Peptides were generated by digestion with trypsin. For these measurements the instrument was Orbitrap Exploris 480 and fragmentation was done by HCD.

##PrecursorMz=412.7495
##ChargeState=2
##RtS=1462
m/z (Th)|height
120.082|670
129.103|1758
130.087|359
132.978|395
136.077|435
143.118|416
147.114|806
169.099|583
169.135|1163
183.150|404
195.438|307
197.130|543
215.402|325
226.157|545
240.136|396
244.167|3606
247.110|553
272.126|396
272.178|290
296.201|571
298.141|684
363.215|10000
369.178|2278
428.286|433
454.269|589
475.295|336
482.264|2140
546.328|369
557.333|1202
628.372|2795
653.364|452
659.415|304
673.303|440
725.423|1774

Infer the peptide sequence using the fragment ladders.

Precursor m/z 412.7495 at 2+ works out to 823.484 Da neutral mass.

y series, C-terminal end first, starting from the mass of water plus a proton (19.018):
y1 147.114: +128.096 = K
y2 244.167: +97.053 = P
y4 428.286: +184.119 = a mass that would fit A + L/I
y5 557.333: +129.047 = E
y6 628.372: +71.039 = A
y7 725.423: +97.051 = P
Last y ion to whole peptide (MH+): 99.07 = V

Putting the steps together: VPAE[184.119 Da]PK. This is not a full sequence.

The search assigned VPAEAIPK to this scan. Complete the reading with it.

- AI: calculated 184.121, observed 184.119
Its calculated mass is 823.480 Da, and the precursor gives 823.484.

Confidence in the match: 0.99
Annotation:
ion	m/z
y1-H2O	129.10
y1-NH3	130.09
y1	147.11
int PA	169.10
a2	169.14
b2	197.13
y2-H2O	226.16
y2	244.17
int AEA	272.13
int PAE	298.14
y7++	363.22
int PAEA	369.18
y4	428.29
int PAEAI	482.26
y5	557.33
y6	628.37
y7	725.42